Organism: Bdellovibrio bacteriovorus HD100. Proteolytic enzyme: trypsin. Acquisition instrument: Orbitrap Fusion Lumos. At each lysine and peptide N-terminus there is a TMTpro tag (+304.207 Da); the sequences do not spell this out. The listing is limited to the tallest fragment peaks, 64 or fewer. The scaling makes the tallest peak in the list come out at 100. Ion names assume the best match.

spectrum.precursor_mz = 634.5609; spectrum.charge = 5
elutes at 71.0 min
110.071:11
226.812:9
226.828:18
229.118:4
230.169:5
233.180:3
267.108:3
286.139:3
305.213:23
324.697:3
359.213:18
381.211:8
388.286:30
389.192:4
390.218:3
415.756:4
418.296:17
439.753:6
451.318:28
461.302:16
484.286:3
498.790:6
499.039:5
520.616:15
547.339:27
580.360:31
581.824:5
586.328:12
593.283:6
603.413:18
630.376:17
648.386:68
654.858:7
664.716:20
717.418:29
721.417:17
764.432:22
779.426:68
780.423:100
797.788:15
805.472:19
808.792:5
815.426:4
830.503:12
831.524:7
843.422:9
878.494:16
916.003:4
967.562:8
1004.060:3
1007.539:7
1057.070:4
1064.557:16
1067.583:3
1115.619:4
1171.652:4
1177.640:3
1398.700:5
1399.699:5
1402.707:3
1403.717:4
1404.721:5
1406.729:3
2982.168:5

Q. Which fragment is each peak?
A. y1 = 451.318, y2 = 580.360, y3 = 717.418, y3^2 = 359.213, y4 = 830.503, y4^2 = 415.756, y5 = 967.562, y5^2 = 484.286, y7 = 1171.652, y7^2 = 586.328, y8^2 = 654.858, y11^2 = 780.423, y11^3 = 520.616, y12^3 = 664.716, y14^3 = 721.417, y15^3 = 764.432, b1 = 418.296, b2 = 547.339, b3 = 648.386, b4 = 779.426, b5 = 878.494, b6 = 1007.539, b7 = 1064.557, b8 = 1177.640, b9^2 = 805.472, b3-H2O = 630.376, VE internal = 229.118, HE internal = 267.108, VEG internal = 286.139, PGPH internal = 389.192, PGPHGF internal = 593.283, GIK internal = 603.413, imm. H = 110.071, tag ion = 305.213

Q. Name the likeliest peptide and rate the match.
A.
#1 IETMVEGIKPGPHGFHIHEK [near certain, 99%]

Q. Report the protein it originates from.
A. Superoxide dismutase [Cu-Zn] (sodC, Q6MR06), residues 72 to 91.

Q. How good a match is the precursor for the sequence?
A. Calc. m/z 634.5620, error -1.7 ppm.

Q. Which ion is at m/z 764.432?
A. The ion y15^3 accounts for m/z 764.432: the last 15 residues (EGIKPGPHGFHIHEK), charge 3+.